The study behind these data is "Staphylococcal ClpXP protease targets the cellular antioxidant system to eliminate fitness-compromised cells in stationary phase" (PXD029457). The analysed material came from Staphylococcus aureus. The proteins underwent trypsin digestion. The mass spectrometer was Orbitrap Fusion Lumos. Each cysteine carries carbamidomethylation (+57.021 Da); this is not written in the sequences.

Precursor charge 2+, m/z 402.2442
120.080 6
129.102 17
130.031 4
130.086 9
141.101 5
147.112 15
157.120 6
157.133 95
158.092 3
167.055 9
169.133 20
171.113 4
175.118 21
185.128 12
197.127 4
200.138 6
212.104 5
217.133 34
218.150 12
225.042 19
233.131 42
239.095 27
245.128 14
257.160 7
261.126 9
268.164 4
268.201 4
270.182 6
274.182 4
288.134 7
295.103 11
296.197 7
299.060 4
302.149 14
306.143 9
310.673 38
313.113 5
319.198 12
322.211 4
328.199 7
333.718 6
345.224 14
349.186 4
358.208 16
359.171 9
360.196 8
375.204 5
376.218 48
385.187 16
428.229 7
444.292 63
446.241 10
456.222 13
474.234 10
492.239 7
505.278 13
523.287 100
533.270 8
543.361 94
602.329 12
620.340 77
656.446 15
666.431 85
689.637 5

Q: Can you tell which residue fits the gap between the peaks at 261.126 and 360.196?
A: Difference 99.070, in line with valine (V) (residue mass 99.068).

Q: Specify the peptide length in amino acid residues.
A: Peptide length = 7 residues.

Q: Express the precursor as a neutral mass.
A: M = (m/z − 1.00728) × 2 = 802.474 Da.

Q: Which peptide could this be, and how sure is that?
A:
#1 M[Oxidation]LVVAVR	0.99

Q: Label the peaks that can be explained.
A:
158.092: y_1-NH3
175.118: y_1
197.127: b_2-CH4SO
233.131: a_2
257.160: y_2-NH3
261.126: b_2
270.182: int. VVA
296.197: b_3-CH4SO
328.199: y_3-NH3
345.224: y_3
360.196: b_3
444.292: y_4
543.361: y_5
656.446: y_6

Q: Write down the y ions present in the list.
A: y1, y3, y4, y5 and y6.

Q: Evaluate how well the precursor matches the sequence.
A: Theoretical m/z = 402.2440, thus error = +0.4 ppm.